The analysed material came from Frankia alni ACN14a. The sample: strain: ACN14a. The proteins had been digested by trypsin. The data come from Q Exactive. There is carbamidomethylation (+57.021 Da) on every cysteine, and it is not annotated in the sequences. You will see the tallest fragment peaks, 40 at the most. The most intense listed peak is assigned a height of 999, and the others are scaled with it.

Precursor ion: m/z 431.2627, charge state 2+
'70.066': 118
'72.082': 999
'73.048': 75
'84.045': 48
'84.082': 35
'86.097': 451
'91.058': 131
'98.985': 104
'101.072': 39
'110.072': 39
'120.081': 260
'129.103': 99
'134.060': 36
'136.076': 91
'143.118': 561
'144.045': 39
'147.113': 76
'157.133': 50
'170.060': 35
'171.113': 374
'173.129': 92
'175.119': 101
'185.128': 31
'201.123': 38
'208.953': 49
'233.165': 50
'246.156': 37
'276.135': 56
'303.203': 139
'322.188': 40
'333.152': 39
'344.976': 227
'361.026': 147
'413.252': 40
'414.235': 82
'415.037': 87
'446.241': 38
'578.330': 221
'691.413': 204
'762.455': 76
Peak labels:
mz,ion
147.113,y1
303.203,y3
578.330,y5
691.413,y6
762.455,y7
171.113,b2
129.103,y1-H2O
414.235,y4-NH3
413.252,b4-H2O
143.118,a2
157.133,internal AL-CO
185.128,internal AL
276.135,internal FQ
446.241,internal LFQG
72.082,immonium V
84.045,immonium Q-NH3
84.082,immonium K-NH3
86.097,immonium L/I
101.072,immonium Q
120.081,immonium F
Likeliest peptide: VALFQGVK, very high
Elemental formula: C41H68N10O10
Calculated mass: 860.5120 Da
Precursor mass error: -1.3 ppm
Share of listed intensity explained: 71%
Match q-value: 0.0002
Protein: Serine/threonine specific protein phosphatase (pphA, Q0RB14)
Position in protein: 328-335
Protein's organism: Frankia alni
Neutral mass: 860.511 Da
Residues the ladder does not order: F4-Q5, G6-V7